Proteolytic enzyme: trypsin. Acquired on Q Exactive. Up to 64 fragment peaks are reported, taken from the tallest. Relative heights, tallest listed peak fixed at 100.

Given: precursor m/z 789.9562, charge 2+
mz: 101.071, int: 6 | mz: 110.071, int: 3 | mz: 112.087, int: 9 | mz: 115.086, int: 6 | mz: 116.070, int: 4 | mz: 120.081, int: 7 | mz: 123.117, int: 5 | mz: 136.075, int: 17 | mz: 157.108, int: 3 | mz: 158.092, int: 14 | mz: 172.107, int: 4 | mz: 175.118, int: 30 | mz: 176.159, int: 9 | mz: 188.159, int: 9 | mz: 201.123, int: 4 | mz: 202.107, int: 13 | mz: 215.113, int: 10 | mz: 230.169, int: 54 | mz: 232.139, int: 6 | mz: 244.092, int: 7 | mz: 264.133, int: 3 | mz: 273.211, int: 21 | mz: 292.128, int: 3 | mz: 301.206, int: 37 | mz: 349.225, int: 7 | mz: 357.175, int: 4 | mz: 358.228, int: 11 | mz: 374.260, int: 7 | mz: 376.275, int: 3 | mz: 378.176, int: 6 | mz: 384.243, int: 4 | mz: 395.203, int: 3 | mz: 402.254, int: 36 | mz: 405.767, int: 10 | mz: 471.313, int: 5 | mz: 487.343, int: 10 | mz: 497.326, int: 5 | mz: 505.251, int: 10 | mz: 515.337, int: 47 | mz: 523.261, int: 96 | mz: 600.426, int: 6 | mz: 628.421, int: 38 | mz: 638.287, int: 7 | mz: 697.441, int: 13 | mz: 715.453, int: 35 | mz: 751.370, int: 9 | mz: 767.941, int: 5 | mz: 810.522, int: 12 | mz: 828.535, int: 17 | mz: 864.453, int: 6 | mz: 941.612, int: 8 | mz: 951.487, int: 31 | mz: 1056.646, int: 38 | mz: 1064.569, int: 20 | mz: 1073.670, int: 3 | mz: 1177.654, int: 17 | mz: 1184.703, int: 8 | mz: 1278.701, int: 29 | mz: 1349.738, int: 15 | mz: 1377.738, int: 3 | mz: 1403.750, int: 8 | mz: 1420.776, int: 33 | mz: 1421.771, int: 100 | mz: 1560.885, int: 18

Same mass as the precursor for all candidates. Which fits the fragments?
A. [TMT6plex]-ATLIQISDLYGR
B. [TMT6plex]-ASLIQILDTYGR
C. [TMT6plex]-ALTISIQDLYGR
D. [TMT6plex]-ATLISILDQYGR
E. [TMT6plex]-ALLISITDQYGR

D, [TMT6plex]-ATLISILDQYGR. Matched b and y ions stand at 12 for A, 6 for B, 14 for C, 20 for D and 10 for E.

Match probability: 99%
What each peak is:
  101.07 immonium Q
  112.09 immonium R-NH3
  136.08 immonium Y
  157.11 y1-H2O
  158.09 y1-NH3
  175.12 y1
  201.12 int(IS)
  215.11 y2-NH3
  230.17 whole tag
  232.14 y2
  244.09 int(DQ)
  264.13 int(QY-CO)
  273.21 a1
  292.13 int(QY)
  301.21 b1
  357.18 int(LDQ)
  374.26 a2
  378.18 y3-NH3
  384.24 b2-H2O
  395.20 y3
  402.25 b2
  487.34 a3
  497.33 b3-H2O
  505.25 y4-H2O
  515.34 b3
  523.26 y4
  600.43 a4
  628.42 b4
  638.29 y5
  697.44 b5-H2O
  715.45 b5
  751.37 y6
  810.52 b6-H2O
  828.54 b6
  864.45 y7
  941.61 b7
  951.49 y8
  1056.65 b8
  1064.57 y9
  1177.65 y10
  1184.70 b9
  1278.70 y11